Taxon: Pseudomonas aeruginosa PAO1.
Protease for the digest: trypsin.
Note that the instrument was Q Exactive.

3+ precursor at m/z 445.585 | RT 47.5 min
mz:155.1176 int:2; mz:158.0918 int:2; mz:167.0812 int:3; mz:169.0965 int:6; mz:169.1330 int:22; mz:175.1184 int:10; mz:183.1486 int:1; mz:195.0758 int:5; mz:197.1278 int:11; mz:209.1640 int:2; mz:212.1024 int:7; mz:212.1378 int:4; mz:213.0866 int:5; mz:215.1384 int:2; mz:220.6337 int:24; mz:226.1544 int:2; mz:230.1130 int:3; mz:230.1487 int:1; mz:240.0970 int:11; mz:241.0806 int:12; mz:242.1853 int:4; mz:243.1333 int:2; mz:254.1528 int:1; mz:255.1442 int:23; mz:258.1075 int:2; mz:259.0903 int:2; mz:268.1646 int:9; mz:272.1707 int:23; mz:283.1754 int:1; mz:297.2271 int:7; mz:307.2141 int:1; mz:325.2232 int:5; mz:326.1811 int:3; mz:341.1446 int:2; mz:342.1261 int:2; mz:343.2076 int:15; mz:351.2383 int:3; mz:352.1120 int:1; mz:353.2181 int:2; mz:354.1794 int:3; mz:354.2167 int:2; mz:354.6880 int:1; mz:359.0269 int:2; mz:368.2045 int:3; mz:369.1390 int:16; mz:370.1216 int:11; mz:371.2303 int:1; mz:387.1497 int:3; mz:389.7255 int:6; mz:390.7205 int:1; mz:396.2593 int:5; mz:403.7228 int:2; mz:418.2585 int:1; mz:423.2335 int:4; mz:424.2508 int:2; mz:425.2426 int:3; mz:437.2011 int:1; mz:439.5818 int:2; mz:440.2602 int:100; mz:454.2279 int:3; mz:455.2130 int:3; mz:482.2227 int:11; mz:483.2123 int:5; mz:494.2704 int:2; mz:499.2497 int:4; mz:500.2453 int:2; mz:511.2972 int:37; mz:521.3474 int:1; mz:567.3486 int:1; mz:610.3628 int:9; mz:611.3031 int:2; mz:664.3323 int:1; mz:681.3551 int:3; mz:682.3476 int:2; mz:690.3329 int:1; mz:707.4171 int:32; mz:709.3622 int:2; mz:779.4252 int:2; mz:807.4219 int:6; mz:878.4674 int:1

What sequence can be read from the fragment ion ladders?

Precursor: m/z 445.585; charge: 3+; neutral mass: 1333.733 Da.

y series, read from the C-terminus, starting from water plus a proton (19.018):
y1 175.1184: +156.1006 = R
y2 272.1707: +97.0523 = P
y3 343.2076: +71.0369 = A
y4 440.2602: +97.0526 = P
y5 511.2972: +71.0370 = A
y6 610.3628: +99.0656 = V
y7 707.4171: +97.0543 = P
Final y -> MH+: 627.32 = a gap of unknown composition

Here is the b series, read from the N-terminus and starting from a proton (1.007):
b2 258.1075: +257.1002 = a gap (could be A + W, or C(+57.02) + P, or E + Q, in either order)
b3 387.1497: +129.0422 = E

Between the cleavages of b 387.1497 and y 707.4171, by the precursor mass: 241.18 = a gap (could be K + L/I, in either order)

Putting the steps together: [257.1002]E[241.18]PVAPAPR. This is not a full sequence.

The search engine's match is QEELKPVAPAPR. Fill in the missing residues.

QE weighs 257.101, for the gap of 257.1002.
LK weighs 241.179, for the gap of 241.18.
Total: 1333.735 Da calculated, 1333.733 Da from the precursor.

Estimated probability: 99%
Ions assigned: 175.1184: y1, 272.1707: y2, 343.2076: y3, 440.2602: y4, 220.6337: y4 2+, 511.2972: y5, 610.3628: y6, 707.4171: y7, 418.2585: y8 2+, 258.1075: b2, 387.1497: b3, 158.0918: y1-NH3, 255.1442: y2-NH3, 326.1811: y3-NH3, 423.2335: y4-NH3, 494.2704: y5-NH3, 240.0970: b2-H2O, 241.0806: b2-NH3, 369.1390: b3-H2O, 370.1216: b3-NH3, 482.2227: b4-H2O, 611.3031: b5-NH3, 807.4219: b7-NH3, 403.7228: b7-H2O 2+, 230.1130: a2, 439.5818: precursor-H2O 3+, 169.0965: internal-AP, 169.1330: internal-PV-CO, 197.1278: internal-PV, 215.1384: internal-EL-CO, 226.1544: internal-KP, 242.1853: internal-LK, 243.1333: internal-EL, 259.0903: internal-EE, 268.1646: internal-PVA, 325.2232: internal-KPV, 353.2181: internal-ELK-H2O, 371.2303: internal-ELK, 396.2593: internal-KPVA